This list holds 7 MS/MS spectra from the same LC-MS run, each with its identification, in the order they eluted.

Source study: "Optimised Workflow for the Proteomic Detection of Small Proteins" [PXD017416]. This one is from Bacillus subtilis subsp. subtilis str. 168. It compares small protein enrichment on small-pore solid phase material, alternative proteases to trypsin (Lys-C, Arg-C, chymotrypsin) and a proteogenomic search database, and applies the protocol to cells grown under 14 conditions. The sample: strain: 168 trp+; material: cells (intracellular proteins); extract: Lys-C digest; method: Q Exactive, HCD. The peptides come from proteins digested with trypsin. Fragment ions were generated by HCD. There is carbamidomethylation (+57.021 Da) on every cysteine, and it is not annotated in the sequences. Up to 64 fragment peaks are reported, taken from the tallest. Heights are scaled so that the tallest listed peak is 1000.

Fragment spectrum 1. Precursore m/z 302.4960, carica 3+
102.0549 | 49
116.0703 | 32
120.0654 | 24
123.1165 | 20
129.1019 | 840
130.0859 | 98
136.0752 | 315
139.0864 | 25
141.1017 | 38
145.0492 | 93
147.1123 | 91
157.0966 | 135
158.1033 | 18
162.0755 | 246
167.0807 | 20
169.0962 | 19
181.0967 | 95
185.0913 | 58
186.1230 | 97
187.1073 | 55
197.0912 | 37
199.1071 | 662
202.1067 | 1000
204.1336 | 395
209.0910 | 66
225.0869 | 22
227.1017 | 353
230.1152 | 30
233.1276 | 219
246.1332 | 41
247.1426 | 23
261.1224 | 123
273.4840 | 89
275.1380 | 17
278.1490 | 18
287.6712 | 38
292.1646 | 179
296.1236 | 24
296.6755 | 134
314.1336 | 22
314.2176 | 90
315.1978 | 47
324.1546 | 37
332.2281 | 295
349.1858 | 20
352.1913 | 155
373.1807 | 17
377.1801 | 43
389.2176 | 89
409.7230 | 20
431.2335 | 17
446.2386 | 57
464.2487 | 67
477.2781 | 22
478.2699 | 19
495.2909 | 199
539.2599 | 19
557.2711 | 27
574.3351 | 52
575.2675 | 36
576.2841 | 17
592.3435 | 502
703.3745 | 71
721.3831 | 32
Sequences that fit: {"SPEPYKGK": 0.99}
Peak labels:
147.1123: y1
204.1336: y2
332.2281: y3
495.2909: y4
592.3435: y5
296.6755: y5^2
721.3831: y6
409.7230: y7^2
273.4840: y7^3
185.0913: b2
314.1336: b3
129.1019: y1-18
130.0859: y1-17
186.1230: y2-18
187.1073: y2-17
314.2176: y3-18
315.1978: y3-17
158.1033: y3-17^2
477.2781: y4-18
703.3745: y6-18
352.1913: y6-18^2
167.0807: b2-18
296.1236: b3-18
157.0966: a2
324.1546: internal PEP
349.1858: internal YKG
389.2176: internal PYK
446.2386: internal PYKG
102.0549: imm E
136.0752: imm Y

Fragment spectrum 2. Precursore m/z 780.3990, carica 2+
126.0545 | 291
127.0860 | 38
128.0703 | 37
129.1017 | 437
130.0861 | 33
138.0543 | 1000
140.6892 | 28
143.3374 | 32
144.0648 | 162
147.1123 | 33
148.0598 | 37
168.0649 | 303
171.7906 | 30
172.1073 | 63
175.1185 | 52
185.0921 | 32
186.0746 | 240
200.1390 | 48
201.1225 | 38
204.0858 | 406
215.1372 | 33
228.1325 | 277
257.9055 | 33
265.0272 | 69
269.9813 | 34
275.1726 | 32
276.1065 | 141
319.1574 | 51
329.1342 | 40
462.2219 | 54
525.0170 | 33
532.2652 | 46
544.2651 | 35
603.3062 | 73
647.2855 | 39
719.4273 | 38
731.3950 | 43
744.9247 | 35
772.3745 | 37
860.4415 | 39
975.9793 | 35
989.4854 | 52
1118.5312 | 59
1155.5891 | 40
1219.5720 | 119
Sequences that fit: {"AGVITEEEKAEQQK": 0.99}
Peak labels:
147.1123: y1
275.1726: y2
532.2652: y4
603.3062: y5
731.3950: y6
860.4415: y7
989.4854: y8
1118.5312: y9
1219.5720: y10
228.1325: b3
129.1017: y1-18
130.0861: y1-17
200.1390: a3

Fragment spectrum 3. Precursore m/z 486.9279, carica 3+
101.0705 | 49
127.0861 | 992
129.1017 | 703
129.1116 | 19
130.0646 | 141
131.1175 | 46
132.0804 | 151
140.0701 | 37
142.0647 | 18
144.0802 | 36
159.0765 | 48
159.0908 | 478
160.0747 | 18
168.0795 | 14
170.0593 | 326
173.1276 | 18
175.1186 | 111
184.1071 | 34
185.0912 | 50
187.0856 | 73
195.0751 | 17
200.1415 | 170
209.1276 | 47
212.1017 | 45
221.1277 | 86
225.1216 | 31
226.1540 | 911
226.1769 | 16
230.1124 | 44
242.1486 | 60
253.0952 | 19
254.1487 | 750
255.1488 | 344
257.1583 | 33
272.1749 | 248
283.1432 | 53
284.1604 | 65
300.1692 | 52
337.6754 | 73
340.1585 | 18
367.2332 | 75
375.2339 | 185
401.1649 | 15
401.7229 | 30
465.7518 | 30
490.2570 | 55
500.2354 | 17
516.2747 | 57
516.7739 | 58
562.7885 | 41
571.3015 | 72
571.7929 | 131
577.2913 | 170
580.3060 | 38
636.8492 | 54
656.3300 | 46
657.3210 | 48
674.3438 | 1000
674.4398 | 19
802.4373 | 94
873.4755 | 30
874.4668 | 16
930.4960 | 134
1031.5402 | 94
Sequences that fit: {"WLQTGAKPSDTVR": 0.99}
Peak labels:
175.1186: y1
375.2339: y3
490.2570: y4
577.2913: y5
674.3438: y6
337.6754: y6^2
802.4373: y7
401.7229: y7^2
873.4755: y8
930.4960: y9
465.7518: y9^2
1031.5402: y10
516.2747: y10^2
580.3060: y11^2
636.8492: y12^2
300.1692: b2
257.1583: y2-17
656.3300: y6-18
657.3210: y6-17
571.3015: y11-18^2
571.7929: y11-17^2
272.1749: a2
212.1017: internal TGA-18
230.1124: internal TGA
401.1649: internal PSDT
500.2354: internal PSDTV
101.0705: imm Q
129.1116: imm R
159.0908: imm W
516.7739: y10^2 iso1

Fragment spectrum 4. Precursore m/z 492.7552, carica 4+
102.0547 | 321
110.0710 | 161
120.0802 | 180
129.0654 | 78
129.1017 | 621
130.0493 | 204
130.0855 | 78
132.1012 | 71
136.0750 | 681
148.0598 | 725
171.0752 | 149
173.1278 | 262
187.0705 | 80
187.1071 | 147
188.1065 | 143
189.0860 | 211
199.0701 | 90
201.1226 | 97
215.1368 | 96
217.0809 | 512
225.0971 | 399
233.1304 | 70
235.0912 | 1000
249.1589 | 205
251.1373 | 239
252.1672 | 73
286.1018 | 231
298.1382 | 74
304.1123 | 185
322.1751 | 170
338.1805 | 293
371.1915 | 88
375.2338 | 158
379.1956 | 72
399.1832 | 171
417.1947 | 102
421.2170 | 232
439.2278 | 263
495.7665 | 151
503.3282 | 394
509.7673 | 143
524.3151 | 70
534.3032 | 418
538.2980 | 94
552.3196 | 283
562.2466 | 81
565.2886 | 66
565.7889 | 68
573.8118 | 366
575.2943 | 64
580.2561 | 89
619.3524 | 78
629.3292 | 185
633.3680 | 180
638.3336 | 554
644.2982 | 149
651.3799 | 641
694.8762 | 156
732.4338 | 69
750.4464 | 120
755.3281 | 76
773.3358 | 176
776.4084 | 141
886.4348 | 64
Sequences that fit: {"TDSLYIEGVSERDVRTK": 0.99}
Peak labels:
503.3282: y4
252.1672: y4^2
495.7665: y8^2
573.8118: y10^2
638.3336: y11^2
694.8762: y12^2
776.4084: y13^2
217.0809: b2
304.1123: b3
417.1947: b4
580.2561: b5
129.1017: y1-18
130.0855: y1-17
629.3292: y11-18^2
199.0701: b2-18
286.1018: b3-18
399.1832: b4-18
562.2466: b5-18
189.0860: a2
102.0547: imm E
136.0750: imm Y

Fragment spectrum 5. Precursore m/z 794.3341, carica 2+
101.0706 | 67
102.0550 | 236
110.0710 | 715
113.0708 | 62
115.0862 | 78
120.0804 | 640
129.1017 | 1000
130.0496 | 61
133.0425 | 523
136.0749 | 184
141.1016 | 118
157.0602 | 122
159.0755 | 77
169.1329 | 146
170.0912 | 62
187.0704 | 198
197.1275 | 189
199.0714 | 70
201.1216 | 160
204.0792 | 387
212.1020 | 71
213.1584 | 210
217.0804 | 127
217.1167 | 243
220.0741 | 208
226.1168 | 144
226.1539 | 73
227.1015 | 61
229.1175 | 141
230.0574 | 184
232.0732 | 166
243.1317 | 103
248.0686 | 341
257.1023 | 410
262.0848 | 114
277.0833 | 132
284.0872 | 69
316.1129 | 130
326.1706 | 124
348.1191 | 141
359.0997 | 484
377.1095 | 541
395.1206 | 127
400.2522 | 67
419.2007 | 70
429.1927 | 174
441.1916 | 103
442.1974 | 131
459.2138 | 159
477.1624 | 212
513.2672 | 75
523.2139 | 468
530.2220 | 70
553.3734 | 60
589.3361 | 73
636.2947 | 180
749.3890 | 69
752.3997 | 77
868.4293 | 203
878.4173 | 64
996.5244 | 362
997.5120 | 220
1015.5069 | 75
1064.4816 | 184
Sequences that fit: {"CSEFGEELIKNM[Oxidation]D": 0.99}
Peak labels:
395.1206: y3
523.2139: y4
636.2947: y5
749.3890: y6
878.4173: y7
1064.4816: y9
248.0686: b2
377.1095: b3
217.0804: y2-64
459.2138: y4-64
230.0574: b2-18
359.0997: b3-18
133.0425: a1
220.0741: a2
316.1129: internal GEE
429.1927: internal GEEL
102.0550: imm E
120.0804: imm F

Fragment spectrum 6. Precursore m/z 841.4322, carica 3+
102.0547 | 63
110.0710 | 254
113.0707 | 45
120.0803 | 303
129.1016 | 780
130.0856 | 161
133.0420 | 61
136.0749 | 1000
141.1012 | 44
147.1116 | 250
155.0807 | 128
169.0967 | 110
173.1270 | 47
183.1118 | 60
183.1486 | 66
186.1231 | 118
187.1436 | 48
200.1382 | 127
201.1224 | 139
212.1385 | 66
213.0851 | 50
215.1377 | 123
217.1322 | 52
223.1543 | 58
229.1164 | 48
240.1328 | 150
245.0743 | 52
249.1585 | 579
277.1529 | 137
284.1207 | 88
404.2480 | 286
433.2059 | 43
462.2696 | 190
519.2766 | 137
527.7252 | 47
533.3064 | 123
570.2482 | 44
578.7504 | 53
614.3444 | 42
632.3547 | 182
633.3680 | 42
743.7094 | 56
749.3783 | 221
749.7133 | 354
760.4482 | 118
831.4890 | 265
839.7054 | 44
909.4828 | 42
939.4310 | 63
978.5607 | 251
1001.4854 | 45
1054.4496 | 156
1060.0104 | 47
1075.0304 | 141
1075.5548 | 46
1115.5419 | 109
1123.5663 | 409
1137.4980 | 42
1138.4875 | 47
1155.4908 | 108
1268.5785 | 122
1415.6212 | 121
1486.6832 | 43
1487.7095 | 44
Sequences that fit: {"IYPGENVGRGGDDTLFAKIDGTVK": 0.90}
Peak labels:
147.1116: y1
404.2480: y4
519.2766: y5
632.3547: y6
760.4482: y7
831.4890: y8
978.5607: y9
1075.0304: y21^2
1123.5663: y22^2
749.3783: y22^3
277.1529: b2
1060.0104: b20^2
129.1016: y1-18
130.0856: y1-17
614.3444: y6-18
249.1585: a2
155.0807: internal PG
173.1270: internal TV-28
183.1118: internal TV-18
187.1436: internal TL-28
200.1382: internal AK
201.1224: internal TV
215.1377: internal TL
229.1164: internal ID
284.1207: internal PGE
102.0547: imm E
120.0803: imm F
136.0749: imm Y
749.7133: y22^3 iso1

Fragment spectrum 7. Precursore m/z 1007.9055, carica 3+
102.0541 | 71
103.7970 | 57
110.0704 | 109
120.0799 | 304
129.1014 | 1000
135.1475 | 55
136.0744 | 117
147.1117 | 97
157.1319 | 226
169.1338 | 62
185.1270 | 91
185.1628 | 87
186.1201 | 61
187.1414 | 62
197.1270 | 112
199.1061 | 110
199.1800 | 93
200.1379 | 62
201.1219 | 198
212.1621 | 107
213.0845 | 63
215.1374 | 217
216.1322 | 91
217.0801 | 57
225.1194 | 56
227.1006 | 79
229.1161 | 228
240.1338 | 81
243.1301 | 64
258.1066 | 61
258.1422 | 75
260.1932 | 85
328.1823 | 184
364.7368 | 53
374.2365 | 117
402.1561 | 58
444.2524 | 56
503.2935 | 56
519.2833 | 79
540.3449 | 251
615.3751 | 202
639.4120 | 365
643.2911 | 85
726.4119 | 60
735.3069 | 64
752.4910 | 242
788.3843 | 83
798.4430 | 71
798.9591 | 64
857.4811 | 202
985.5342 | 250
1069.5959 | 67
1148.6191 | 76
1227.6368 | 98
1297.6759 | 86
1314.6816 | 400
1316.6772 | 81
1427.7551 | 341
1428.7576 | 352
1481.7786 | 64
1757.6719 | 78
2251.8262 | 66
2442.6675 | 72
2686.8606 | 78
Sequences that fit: {"LAGGKLVLSKEGAEQIISEIQNQLQNLK": 0.90}
Peak labels:
147.1117: y1
260.1932: y2
374.2365: y3
615.3751: y5
857.4811: y7
985.5342: y8
1314.6816: y11
1427.7551: y12
185.1270: b2
540.3449: b6
639.4120: b7
752.4910: b8
129.1014: y1-18
726.4119: y6-17
1297.6759: y11-17
157.1319: a2
258.1066: internal EGA
102.0541: imm E
1428.7576: y12 iso1